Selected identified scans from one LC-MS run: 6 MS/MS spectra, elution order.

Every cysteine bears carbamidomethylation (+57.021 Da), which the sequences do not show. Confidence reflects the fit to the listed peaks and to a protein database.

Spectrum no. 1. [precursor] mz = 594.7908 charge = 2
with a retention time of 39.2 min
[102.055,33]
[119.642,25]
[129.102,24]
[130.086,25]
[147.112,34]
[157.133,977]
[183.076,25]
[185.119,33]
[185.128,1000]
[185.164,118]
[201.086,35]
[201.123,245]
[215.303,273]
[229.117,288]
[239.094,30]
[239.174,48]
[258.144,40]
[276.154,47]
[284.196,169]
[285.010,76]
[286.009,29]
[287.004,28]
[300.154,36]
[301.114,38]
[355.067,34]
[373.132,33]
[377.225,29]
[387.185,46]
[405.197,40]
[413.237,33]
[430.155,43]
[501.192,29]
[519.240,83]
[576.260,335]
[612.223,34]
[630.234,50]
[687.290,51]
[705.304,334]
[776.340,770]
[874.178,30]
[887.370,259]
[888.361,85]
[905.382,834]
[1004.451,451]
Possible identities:
#1 ALVEAEGNEEK, very strong, 99%
Molecular formula: C49H81N13O21
Theoretical neutral mass: 1187.5670 Da
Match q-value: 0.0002
Protein: Elongation factor Ts (tsf, B9L8B2)
Fragment ions:
  147.112 y1
  276.154 y2
  405.197 y3
  519.240 y4
  576.260 y5
  705.304 y6
  776.340 y7
  905.382 y8
  1004.451 y9
  185.128 b2
  284.196 b3
  413.237 b4
  129.102 y1-H2O
  130.086 y1-NH3
  258.144 y2-H2O
  387.185 y3-H2O
  687.290 y6-H2O
  887.370 y8-H2O
  888.361 y8-NH3
  157.133 a2
  183.076 int(EA-H2O)
  201.086 int(EA)
  201.123 int(VE-CO)
  229.117 int(VE)
  300.154 int(VEA)
  301.114 int(EGN)
  373.132 int(NEE)
  430.155 int(EGNE)
  102.055 immonium E

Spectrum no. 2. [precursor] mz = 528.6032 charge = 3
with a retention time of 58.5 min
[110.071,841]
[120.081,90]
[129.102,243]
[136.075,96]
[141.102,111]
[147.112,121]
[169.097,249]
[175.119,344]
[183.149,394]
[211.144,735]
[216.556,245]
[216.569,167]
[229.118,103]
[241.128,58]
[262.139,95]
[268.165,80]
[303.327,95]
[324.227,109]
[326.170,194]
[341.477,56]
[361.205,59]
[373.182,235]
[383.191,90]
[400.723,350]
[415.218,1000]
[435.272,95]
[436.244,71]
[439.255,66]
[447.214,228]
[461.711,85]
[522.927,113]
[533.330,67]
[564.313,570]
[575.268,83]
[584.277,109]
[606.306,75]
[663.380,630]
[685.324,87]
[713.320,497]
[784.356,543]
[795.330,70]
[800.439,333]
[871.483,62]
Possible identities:
#1 TRDPNEAHVEFLR, very strong, 99%
Molecular formula: C68H106N22O22
Theoretical neutral mass: 1582.7852 Da
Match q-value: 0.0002
Protein: Phospho-2-dehydro-3-deoxyheptonate aldolase (NAMH_1412, B9L616)
Fragment ions:
  175.119 y1
  435.272 y3
  564.313 y4
  663.380 y5
  800.439 y6
  400.723 y6++
  871.483 y7
  436.244 y7++
  606.306 y10++
  373.182 b3
  584.277 b5
  713.320 b6
  784.356 b7
  575.268 b10++
  241.128 b2-NH3
  685.324 a6
  522.927 prec-NH3+++
  229.118 int(VE)
  110.071 immonium H
  120.081 immonium F

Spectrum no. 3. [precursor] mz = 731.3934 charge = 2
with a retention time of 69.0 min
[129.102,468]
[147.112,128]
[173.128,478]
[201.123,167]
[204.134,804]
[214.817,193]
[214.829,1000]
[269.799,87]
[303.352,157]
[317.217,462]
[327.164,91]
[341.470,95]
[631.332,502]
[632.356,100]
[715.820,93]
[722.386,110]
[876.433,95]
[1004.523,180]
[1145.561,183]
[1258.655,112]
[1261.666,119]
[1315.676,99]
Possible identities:
#1 SLSGLKEDESVIGK, very strong, 99%
Molecular formula: C62H108N16O24
Theoretical neutral mass: 1460.7722 Da
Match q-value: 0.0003
Protein: 30S ribosomal protein S1 (NAMH_0911, B9L9K6)
Fragment ions:
  147.112 y1
  204.134 y2
  317.217 y3
  632.356 y6
  876.433 y8
  1004.523 y9
  1261.666 y12
  631.332 y12++
  201.123 b2
  1145.561 b11
  1258.655 b12
  1315.676 b13
  129.102 y1-H2O
  327.164 b4-H2O
  173.128 a2
  722.386 prec-H2O++

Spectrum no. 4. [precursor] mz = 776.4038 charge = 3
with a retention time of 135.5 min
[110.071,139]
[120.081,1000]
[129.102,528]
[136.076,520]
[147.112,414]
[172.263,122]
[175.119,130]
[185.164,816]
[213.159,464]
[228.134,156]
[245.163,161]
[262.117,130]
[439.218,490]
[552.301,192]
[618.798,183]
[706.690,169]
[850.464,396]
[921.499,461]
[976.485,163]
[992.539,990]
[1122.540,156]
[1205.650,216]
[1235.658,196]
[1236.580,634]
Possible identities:
#1 VIDGDKEAFFGGVAAANLLYEK, strong, 90%
Molecular formula: C107H163N25O33
Theoretical neutral mass: 2326.1845 Da
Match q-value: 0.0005
Protein: Guanosine pentaphosphate phosphohydrolase gppa (NAMH_0206, B9L7M2)
Fragment ions:
  147.112 y1
  439.218 y3
  552.301 y4
  850.464 y7
  921.499 y8
  992.539 y9
  1205.650 y12
  213.159 b2
  1122.540 b10
  1236.580 b12
  618.798 b12++
  129.102 y1-H2O
  185.164 a2
  228.134 int(NL)
  262.117 int(FGG)
  120.081 immonium F
  136.076 immonium Y

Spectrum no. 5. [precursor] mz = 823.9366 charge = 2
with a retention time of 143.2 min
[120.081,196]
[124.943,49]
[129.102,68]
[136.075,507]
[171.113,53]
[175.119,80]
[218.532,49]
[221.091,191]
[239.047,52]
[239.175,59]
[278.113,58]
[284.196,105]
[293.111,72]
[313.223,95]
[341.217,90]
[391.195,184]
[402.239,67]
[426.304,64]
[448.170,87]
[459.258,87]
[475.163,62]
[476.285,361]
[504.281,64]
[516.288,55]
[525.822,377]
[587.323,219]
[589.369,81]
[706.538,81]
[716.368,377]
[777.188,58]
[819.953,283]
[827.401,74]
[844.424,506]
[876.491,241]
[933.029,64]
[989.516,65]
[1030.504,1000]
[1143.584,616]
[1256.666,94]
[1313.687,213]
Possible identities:
#1 YGLGLLWQEANNLR, very strong, 99%
Molecular formula: C75H115N21O21
Theoretical neutral mass: 1645.8576 Da
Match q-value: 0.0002
Protein: TPR domain protein (NAMH_0076, B9L7A9)
Fragment ions:
  175.119 y1
  402.239 y3
  516.288 y4
  587.323 y5
  716.368 y6
  844.424 y7
  1030.504 y8
  1143.584 y9
  1256.666 y10
  1313.687 y11
  221.091 b2
  391.195 b4
  504.281 b5
  827.401 y7-NH3
  476.285 a5
  171.113 int(GL)
  284.196 int(LGL)
  341.217 int(GLGL)
  136.075 immonium Y

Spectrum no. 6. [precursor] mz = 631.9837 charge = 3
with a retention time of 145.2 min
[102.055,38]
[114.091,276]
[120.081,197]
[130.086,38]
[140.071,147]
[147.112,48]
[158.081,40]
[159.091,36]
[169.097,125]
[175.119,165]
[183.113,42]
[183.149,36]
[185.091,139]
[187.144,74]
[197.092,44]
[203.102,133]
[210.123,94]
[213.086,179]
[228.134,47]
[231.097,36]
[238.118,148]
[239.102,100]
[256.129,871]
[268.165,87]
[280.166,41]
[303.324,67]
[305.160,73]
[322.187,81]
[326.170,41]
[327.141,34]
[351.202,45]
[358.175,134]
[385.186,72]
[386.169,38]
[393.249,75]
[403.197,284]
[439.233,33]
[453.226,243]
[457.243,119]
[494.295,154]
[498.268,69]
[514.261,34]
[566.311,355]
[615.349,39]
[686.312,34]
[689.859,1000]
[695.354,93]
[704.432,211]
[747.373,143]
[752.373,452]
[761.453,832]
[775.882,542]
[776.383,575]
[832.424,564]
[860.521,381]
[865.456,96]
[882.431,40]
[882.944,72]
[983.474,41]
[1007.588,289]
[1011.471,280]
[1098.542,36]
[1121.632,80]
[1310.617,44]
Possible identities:
#1 ETLGDLRDELGEIMFR, very strong, 99%
Molecular formula: C81H132N22O28S
Theoretical neutral mass: 1892.9302 Da
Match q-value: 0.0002
Protein: succinate dehydrogenase (NAMH_1126, B9LA64)
Fragment ions:
  175.119 y1
  322.187 y2
  453.226 y3
  566.311 y4
  695.354 y5
  752.373 y6
  865.456 y7
  689.859 y11++
  747.373 y12++
  775.882 y13++
  832.424 y14++
  882.944 y15++
  231.097 b2
  305.160 y2-NH3
  213.086 b2-H2O
  326.170 b3-H2O
  882.431 b8-H2O
  1011.471 b9-H2O
  1310.617 b12-H2O
  102.055 a1
  203.102 a2
  514.261 int(LRDE)
  120.081 immonium F
  776.383 y13++ 13C

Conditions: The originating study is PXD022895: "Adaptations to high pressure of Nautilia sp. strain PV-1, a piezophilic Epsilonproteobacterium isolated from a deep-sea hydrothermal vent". Sample source (organism): Nautilia sp. PV-1. The study examines how hydrostatic pressure affects protein expression in a piezophilic, thermophilic, chemolithoautotrophic deep-sea vent bacterium. Cells were grown in a high-pressure continuous culture at high pressure (20 MPa) and low pressure, and in low-pressure batch culture, and compared by label-free spectral-counting proteomics with two biological and two technical replicates. Cells lysed in Laemmli buffer with sonication and urea, SDS-PAGE gel bands trypsin-digested, peptides desalted on a precolumn and separated on a 75 µm nano column; label-free spectral counting on Q Exactive HF with nanoelectrospray. Enzymatic digestion was performed using trypsin. Measurements were performed with Q Exactive HF as the instrument.